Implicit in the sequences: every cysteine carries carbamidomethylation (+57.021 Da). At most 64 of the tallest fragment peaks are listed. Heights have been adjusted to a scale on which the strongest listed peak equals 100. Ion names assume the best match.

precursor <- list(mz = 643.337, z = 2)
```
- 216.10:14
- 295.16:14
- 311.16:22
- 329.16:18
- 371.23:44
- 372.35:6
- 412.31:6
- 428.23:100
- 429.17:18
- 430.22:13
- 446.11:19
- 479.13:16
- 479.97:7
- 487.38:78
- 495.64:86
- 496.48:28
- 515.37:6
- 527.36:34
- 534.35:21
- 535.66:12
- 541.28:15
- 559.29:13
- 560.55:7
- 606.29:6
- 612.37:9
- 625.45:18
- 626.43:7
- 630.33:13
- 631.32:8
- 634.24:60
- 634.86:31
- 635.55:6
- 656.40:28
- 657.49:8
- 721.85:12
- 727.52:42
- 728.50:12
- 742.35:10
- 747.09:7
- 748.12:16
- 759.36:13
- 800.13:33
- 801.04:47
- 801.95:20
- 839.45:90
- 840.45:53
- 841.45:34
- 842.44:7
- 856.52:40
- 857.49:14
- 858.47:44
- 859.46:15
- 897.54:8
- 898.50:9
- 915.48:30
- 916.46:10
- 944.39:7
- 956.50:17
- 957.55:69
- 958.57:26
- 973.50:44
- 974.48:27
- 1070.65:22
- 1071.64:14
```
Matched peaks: y3 +PVR = 371.23 | y4 +G = 428.23 | y5 +V = 527.36 | y6 +E = 656.40 | y7 +A = 727.52 | y8 +E = 856.52 | y9 +T = 957.55 | y10 +L = 1070.65 | b2 +TN = 216.10 | b3 +L = 329.16 | b5 +TE = 559.29 | b6 +A = 630.33 | b7 +E = 759.36 | b8 +V = 858.47 | b9 +G = 915.48 | b3-H2O = 311.16 | b4-H2O = 412.31 | b5-H2O = 541.28 | b6-H2O = 612.37 | b7-NH3 = 742.35 | b9-H2O = 897.54 | b9-NH3 = 898.50 | precursor-H2O++ = 634.24 | y3 iso1 = 372.35 | y4 iso1 = 429.17 | y6 iso1 = 657.49 | y7 iso1 = 728.50 | y8 iso1 = 857.49 | b8 iso1 = 859.46 | b9 iso1 = 916.46 | y9 iso1 = 958.57 | y10 iso1 = 1071.64
First choice: TNLTEAEVGPVR [very strong]
Mods: none
Calculated mass: 1284.6674 Da
Bonds covered: 8 of 11
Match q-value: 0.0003

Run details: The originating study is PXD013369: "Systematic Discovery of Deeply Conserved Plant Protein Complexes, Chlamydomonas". Sample from Chlamydomonas reinhardtii. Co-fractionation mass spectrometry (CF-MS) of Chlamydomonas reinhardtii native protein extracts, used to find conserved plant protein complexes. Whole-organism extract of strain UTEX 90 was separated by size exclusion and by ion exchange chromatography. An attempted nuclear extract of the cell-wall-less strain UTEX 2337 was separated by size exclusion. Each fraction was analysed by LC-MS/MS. Sample conditions: run type: fraction series; strain: UTEX 2337 (cell wall-less); material: whole cells; extract: nuclear extract (CelLytic PN kit); method: size exclusion fractionation (BioSep-SEC-s4000), Orbitrap Fusion; fraction: 34. Enzyme used for proteolysis: trypsin. MS2 resolution: low (0.5 m/z tolerance).